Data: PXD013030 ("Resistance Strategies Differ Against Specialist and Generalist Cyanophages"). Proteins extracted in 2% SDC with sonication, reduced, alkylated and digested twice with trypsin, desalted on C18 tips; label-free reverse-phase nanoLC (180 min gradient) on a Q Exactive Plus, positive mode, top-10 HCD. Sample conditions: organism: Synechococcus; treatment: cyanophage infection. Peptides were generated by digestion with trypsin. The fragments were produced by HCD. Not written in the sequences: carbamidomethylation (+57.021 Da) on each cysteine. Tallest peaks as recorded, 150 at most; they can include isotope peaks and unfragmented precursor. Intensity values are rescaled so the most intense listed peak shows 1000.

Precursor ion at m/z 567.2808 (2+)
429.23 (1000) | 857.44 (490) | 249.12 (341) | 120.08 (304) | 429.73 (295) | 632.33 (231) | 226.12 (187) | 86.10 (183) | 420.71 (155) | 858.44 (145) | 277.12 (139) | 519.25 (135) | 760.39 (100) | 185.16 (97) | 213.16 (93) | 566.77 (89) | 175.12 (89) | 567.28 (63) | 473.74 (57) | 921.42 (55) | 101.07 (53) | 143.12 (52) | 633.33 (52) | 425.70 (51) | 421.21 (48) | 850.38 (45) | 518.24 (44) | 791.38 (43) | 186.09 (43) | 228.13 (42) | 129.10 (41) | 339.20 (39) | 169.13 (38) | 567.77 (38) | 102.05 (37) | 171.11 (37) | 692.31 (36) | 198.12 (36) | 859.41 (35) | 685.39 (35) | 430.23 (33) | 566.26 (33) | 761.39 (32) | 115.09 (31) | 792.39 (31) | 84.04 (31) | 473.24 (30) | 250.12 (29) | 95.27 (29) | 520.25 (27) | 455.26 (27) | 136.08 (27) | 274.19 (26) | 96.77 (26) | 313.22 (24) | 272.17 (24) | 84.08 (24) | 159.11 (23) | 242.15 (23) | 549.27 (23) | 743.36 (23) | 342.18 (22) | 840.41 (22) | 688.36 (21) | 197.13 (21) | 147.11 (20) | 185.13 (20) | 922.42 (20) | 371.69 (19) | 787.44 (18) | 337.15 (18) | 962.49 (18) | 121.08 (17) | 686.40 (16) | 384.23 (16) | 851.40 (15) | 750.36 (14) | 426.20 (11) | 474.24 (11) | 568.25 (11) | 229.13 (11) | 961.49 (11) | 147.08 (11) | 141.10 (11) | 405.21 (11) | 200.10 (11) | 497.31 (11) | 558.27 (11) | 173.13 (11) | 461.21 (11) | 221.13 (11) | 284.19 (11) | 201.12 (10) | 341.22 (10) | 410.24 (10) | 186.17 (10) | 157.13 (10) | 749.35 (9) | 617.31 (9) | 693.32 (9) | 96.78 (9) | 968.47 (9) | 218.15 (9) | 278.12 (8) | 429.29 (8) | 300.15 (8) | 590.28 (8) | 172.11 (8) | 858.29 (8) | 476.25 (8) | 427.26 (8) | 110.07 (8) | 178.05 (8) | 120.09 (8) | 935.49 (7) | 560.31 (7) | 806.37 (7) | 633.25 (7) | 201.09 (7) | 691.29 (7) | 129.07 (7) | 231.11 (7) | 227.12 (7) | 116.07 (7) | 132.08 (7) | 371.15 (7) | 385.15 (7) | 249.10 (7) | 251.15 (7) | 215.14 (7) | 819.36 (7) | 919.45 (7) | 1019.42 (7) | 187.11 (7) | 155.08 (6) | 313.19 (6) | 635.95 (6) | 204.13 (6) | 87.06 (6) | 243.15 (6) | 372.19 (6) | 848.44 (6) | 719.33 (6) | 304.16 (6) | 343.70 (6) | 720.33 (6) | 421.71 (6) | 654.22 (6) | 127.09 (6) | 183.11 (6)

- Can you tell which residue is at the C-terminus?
  R = arginine.

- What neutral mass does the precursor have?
  Taking the proton mass 1.00728 off the m/z and then multiplying by 2 gives 1132.547 Da.

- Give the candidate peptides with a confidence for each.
  FEPQINTER (99%)

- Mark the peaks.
  84.04 is immonium E-18, 86.10 is immonium L/I, 87.06 is immonium N, 101.07 is immonium Q, 102.05 is immonium E, 120.08 is immonium F, 121.08 is immonium F+i, 175.12 is y1, 198.12 is int PQ-28, 226.12 is int PQ, 227.12 is int PQ+i, 228.13 is int IN, 242.15 is int QI, 249.12 is a2, 250.12 is a2+i, 277.12 is b2, 278.12 is b2+i, 304.16 is y2, 339.20 is int PQI, 371.69 is y6-18^2, 372.19 is y6-17^2, 405.21 is y3, 420.71 is y7-17^2, 421.21 is y7-17^2+i, 421.71 is y7-17^2+2i, 429.23 is y7^2, 429.73 is y7^2+i, 430.23 is y7^2+2i, 519.25 is y4, 520.25 is y4+i, 558.27 is precursor-18^2, 567.28 is precursor^2, 632.33 is y5, 633.33 is y5+i, 743.36 is y6-17, 760.39 is y6, 761.39 is y6+i, 857.44 is y7, 858.44 is y7+i, 968.47 is y8-18

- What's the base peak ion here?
  m/z 429.23 is y7^2: the last 7 residues (PQINTER), charge 2+.

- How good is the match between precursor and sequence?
  m/z (calc) = 567.2829; error = -3.7 ppm.